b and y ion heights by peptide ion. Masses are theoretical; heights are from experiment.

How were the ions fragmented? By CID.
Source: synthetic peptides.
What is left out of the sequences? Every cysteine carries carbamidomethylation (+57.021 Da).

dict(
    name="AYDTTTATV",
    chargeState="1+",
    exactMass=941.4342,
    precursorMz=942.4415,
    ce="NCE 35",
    mzs=np.array([290.171, 350.135, 391.219, 451.182, 492.266, 552.230, 593.314, 653.278, 708.341, 724.315, 825.362, 871.404]),
    intensities=np.array([1, 3, 1, 5, 3, 9, 3, 19, 3, 100, 84, 1]),
    annotation=["y3+", "b3+", "y4+", "b4+", "y5+", "b5+", "y6+", "b6+", "y7+", "b7+", "b8+", "y8+"]
)

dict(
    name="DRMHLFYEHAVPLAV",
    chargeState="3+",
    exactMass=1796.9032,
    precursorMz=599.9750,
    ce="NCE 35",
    mzs=np.array([189.123, 202.092, 272.135, 302.207, 327.163, 399.260, 400.697, 403.176, 418.237, 482.229, 498.329, 499.769, 540.235, 546.750, 569.366, 573.303, 615.280, 650.798, 653.319, 698.375, 700.332, 706.425, 748.859, 763.895, 800.387, 805.401, 835.467, 840.919, 841.945, 963.451, 998.531, 1092.493, 1145.599, 1229.552, 1300.589, 1399.658]),
    intensities=np.array([2, 1, 1, 1, 1, 18, 4, 1, 1, 1, 1, 4, 1, 1, 2, 2, 1, 4, 1, 1, 74, 1, 2, 1, 1, 59, 1, 100, 32, 1, 1, 1, 1, 1, 1, 1]),
    annotation=["y2+", "b3++", "b2+", "y3+", "b5++", "y4+", "b6++", "b3+", "y8++", "b7++", "y5+", "y9++", "b4+", "b8++", "y6+", "y10++", "b9++", "b10++", "b5+", "y12++", "b11++", "y7+", "b12++", "y13++", "b6+", "b13++", "y8+", "b14++", "y14++", "b7+", "y9+", "b8+", "y10+", "b9+", "b10+", "b11+"]
)

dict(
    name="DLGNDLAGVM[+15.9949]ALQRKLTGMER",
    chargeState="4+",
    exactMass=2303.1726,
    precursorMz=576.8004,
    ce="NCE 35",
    mzs=np.array([175.119, 218.105, 229.118, 278.822, 286.140, 297.139, 304.162, 353.681, 373.541, 400.183, 411.236, 435.202, 483.927, 492.223, 495.779, 515.210, 516.950, 535.957, 559.809, 571.310, 593.271, 604.993, 616.351, 624.000, 628.294, 651.869, 667.680, 673.687, 706.355, 710.694, 725.387, 730.389, 735.872, 756.352, 774.921, 803.432, 834.450, 838.950, 855.421, 856.462, 895.492, 1002.456, 1038.538, 1073.493]),
    intensities=np.array([1, 1, 40, 1, 4, 1, 1, 1, 1, 3, 1, 2, 2, 1, 1, 5, 4, 15, 100, 1, 5, 1, 1, 3, 3, 2, 1, 2, 3, 1, 6, 4, 2, 1, 1, 4, 1, 3, 1, 1, 1, 1, 1, 1]),
    annotation=["y1+", "y3++", "b2+", "y7+++", "b3+", "y5++", "y2+", "y6++", "y9+++", "b4+", "y10+++", "y3+", "y12+++", "y4+", "y8++", "b5+", "y13+++", "y14+++", "y9++", "b16+++", "y5+", "b17+++", "y10++", "b18+++", "b6+", "y11++", "b19+++", "y18+++", "y6+", "b20+++", "y12++", "y20+++", "b14++", "b8+", "y13++", "y14++", "y7+", "y15++", "b9+", "b16++", "y16++", "b10+", "y19++", "b11+"]
)

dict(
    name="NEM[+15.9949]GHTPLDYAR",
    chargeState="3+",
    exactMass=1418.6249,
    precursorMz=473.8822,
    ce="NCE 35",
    mzs=np.array([175.119, 205.113, 244.093, 246.156, 262.627, 293.108, 343.632, 367.695, 391.128, 392.158, 409.219, 418.219, 448.150, 448.700, 486.749, 506.214, 515.259, 524.246, 585.209, 587.745, 588.777, 623.264, 637.330, 653.298, 686.256, 734.383, 783.309, 835.431, 896.393]),
    intensities=np.array([2, 1, 14, 3, 1, 1, 11, 31, 6, 1, 13, 8, 12, 12, 3, 18, 19, 24, 4, 1, 100, 1, 5, 10, 12, 13, 1, 1, 1]),
    annotation=["y1+", "y3++", "b2+", "y2+", "y4++", "b5++", "b6++", "y6++", "b3+", "b7++", "y3+", "y7++", "b4+", "b8++", "y8++", "b9++", "y9++", "y4+", "b5+", "b10++", "y10++", "b11++", "y5+", "y11++", "b6+", "y6+", "b7+", "y7+", "b8+"]
)

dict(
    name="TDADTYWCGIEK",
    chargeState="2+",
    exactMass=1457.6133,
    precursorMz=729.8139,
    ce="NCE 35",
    mzs=np.array([217.082, 276.155, 288.119, 389.239, 403.146, 446.261, 478.221, 504.194, 528.745, 586.258, 606.292, 621.777, 667.257, 679.290, 792.371, 853.336, 955.434, 1013.367, 1056.482, 1070.388, 1171.509, 1183.472, 1242.546, 1312.515, 1357.573]),
    intensities=np.array([8, 8, 8, 4, 18, 24, 4, 18, 2, 2, 51, 22, 36, 3, 100, 18, 64, 13, 35, 4, 20, 13, 19, 11, 1]),
    annotation=["b2+", "y2+", "b3+", "y3+", "b4+", "y4+", "y7++", "b5+", "y8++", "y9++", "y5+", "y10++", "b6+", "y11++", "y6+", "b7+", "y7+", "b8+", "y8+", "b9+", "y9+", "b10+", "y10+", "b11+", "y11+"]
)

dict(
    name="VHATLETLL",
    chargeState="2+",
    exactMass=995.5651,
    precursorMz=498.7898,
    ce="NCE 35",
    mzs=np.array([237.135, 245.186, 261.655, 308.172, 326.177, 346.234, 376.701, 409.219, 433.243, 449.256, 475.276, 522.303, 588.360, 651.346, 689.408, 752.394, 760.445, 865.478, 897.504]),
    intensities=np.array([1, 11, 1, 1, 1, 9, 11, 1, 100, 1, 6, 8, 1, 22, 1, 61, 1, 58, 1]),
    annotation=["b2+", "y2+", "b5++", "b3+", "b6++", "y3+", "b7++", "b4+", "b8++", "y8++", "y4+", "b5+", "y5+", "b6+", "y6+", "b7+", "y7+", "b8+", "y8+"]
)

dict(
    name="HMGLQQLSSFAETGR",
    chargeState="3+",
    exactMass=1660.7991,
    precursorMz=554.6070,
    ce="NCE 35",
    mzs=np.array([163.568, 175.119, 220.110, 231.619, 232.140, 267.138, 269.107, 284.139, 326.128, 333.188, 340.672, 348.168, 384.188, 404.710, 427.704, 439.212, 448.226, 462.231, 484.246, 491.742, 533.268, 565.277, 567.271, 600.795, 612.304, 665.316, 668.846, 680.336, 695.329, 697.357, 715.840, 744.351, 762.877, 767.368, 808.413, 854.400, 895.445, 967.484, 982.477, 1129.546, 1200.583, 1223.601]),
    intensities=np.array([1, 2, 1, 1, 13, 2, 3, 9, 1, 22, 14, 13, 11, 55, 10, 15, 55, 62, 14, 11, 100, 41, 9, 97, 3, 39, 6, 37, 28, 6, 52, 3, 1, 32, 9, 35, 8, 3, 5, 1, 1, 1]),
    annotation=["b3++", "y1+", "b4++", "y4++", "y2+", "y5++", "b2+", "b5++", "b3+", "y3+", "y6++", "b6++", "y7++", "b7++", "y8++", "b4+", "b8++", "y4+", "y9++", "b9++", "y5+", "b10++", "b5+", "b11++", "y11++", "b12++", "y12++", "y6+", "b6+", "y13++", "b13++", "b14++", "y14++", "y7+", "b7+", "y8+", "b8+", "y9+", "b9+", "b10+", "b11+", "y11+"]
)

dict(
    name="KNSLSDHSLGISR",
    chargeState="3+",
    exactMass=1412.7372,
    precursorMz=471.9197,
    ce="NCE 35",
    mzs=np.array([175.119, 222.134, 243.145, 262.151, 273.174, 316.690, 323.164, 330.177, 375.235, 385.219, 391.693, 432.257, 435.209, 442.733, 443.261, 486.249, 491.751, 520.262, 530.293, 542.791, 545.341, 586.307, 620.320, 632.373, 643.328, 645.320, 769.432, 782.379, 869.411, 884.458, 971.490, 982.495, 1084.575]),
    intensities=np.array([1, 1, 2, 2, 1, 1, 1, 1, 3, 14, 18, 34, 24, 1, 2, 4, 11, 4, 1, 6, 24, 14, 2, 27, 100, 12, 2, 2, 1, 1, 2, 1, 1]),
    annotation=["y1+", "b4++", "b2+", "y2+", "y5++", "y6++", "b6++", "b3+", "y3+", "y7++", "b7++", "y4+", "b8++", "y8++", "b4+", "y9++", "b9++", "b10++", "b5+", "y10++", "y5+", "y11++", "b12++", "y6+", "y12++", "b6+", "y7+", "b7+", "b8+", "y8+", "y9+", "b9+", "y10+"]
)

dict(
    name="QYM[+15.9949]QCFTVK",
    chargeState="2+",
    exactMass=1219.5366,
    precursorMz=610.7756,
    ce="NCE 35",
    mzs=np.array([246.181, 292.129, 327.668, 347.229, 391.697, 439.165, 465.215, 494.297, 546.746, 567.223, 654.328, 727.254, 782.387, 874.322, 929.422, 975.370, 1074.438, 1092.485]),
    intensities=np.array([23, 12, 1, 75, 1, 16, 50, 61, 10, 14, 88, 5, 100, 5, 36, 5, 7, 2]),
    annotation=["y2+", "b2+", "y5++", "y3+", "y6++", "b3+", "y7++", "y4+", "y8++", "b4+", "y5+", "b5+", "y6+", "b6+", "y7+", "b7+", "b8+", "y8+"]
)